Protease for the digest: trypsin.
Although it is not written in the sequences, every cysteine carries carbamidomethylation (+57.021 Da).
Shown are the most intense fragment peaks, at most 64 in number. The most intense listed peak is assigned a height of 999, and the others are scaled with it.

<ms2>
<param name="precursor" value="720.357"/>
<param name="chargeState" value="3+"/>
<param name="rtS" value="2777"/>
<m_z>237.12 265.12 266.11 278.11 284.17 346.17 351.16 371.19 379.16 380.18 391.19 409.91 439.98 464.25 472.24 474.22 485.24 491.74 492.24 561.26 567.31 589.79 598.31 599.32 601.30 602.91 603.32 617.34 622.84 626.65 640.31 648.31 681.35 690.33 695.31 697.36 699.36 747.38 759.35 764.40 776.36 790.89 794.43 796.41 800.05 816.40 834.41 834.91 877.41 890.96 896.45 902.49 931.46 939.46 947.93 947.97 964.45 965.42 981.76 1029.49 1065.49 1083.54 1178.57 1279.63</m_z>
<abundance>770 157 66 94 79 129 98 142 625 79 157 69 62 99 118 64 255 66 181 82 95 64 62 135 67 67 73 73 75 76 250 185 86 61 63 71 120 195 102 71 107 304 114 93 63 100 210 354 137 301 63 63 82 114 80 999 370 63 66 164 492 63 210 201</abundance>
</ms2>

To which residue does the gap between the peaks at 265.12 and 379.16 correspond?
The gap comes to 114.04. The residue that fits is asparagine (N), residue mass 114.04.

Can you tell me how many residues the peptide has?
19 residues long.

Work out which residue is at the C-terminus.
Lysine, written K.

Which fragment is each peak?
y2+ 284.17; y4+ 485.24; y5+ 648.31; y6+ 776.36; y7+ 877.41; y8+ 964.45; y9+ 1065.49; y10+ 1178.57; y10++ 589.79; y11+ 1279.63; y11++ 640.31; y13++ 747.38; y14++ 790.89; y15++ 834.41; y16++ 890.96; y17++ 947.97; y18++ 1029.49; b2+ 265.12; b3+ 379.16; b4+ 492.24; y6-NH3+ 759.35; y6-NH3++ 380.18; y17-NH3++ 939.46; b4-H2O+ 474.22; b5-H2O+ 561.26; a2+ 237.12; a3+ 351.16; a4+ 464.25; y15++ iso1 834.91

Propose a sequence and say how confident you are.
TYNLSSTLTLTSTQYNSHK
Confidence in the match: 99%

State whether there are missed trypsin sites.
No, none.

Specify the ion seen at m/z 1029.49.
That's y18++ at m/z 1029.49, in other words the last 18 residues (YNLSSTLTLTSTQYNSHK), charge 2+.